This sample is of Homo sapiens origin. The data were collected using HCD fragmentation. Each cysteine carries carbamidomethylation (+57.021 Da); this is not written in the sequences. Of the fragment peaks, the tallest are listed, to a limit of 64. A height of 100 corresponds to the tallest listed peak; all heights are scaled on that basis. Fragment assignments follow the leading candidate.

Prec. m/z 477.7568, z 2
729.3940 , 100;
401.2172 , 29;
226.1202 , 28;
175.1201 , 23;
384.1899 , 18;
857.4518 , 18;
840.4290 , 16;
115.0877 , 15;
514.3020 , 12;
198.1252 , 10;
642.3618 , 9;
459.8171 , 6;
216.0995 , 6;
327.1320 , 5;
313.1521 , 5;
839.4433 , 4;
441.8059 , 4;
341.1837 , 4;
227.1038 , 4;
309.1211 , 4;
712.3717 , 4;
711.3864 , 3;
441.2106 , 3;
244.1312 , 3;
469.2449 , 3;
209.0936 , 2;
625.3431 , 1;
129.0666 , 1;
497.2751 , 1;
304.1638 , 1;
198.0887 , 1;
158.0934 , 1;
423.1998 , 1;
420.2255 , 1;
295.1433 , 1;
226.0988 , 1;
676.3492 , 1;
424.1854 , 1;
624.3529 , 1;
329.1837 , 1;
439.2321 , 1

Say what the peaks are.
y1 +R 175.1201
y2 +E 304.1638
y3 +P 401.2172
y4 +L 514.3020
y5 +Q 642.3618
y6 +S 729.3940
y7 +Q 857.4518
b2 +PQ 226.1202
b3 +S 313.1521
b4 +Q 441.2106
y1-NH3 158.0934
y3-NH3 384.1899
y4-NH3 497.2751
y5-H2O 624.3529
y6-H2O 711.3864
y6-NH3 712.3717
y7-H2O 839.4433
y7-NH3 840.4290
y7-H2O²⁺ 420.2255
b2-NH3 209.0936
b3-H2O 295.1433
b4-H2O 423.1998
b4-NH3 424.1854
a2 198.1252
precursor-NH3²⁺ 469.2449
internal QS-H2O 198.0887
internal QS 216.0995
internal PE 227.1038
internal SQL 329.1837

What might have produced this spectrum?
PQSQLPER
Confidence: firm
Could also be: n/a

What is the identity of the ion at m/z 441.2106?
Ion: b4. m/z: 441.2106. Corresponds to the first 4 residues (PQSQ), charge 1+.

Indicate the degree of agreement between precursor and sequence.
That is an error of +6.3 ppm, since the calculated m/z is 477.7538.

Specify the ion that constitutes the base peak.
It is y6 at m/z 729.3940: the last 6 residues (SQLPER), charge 1+.

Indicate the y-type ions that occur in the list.
y1, y2, y3, y4, y5, y6 and y7.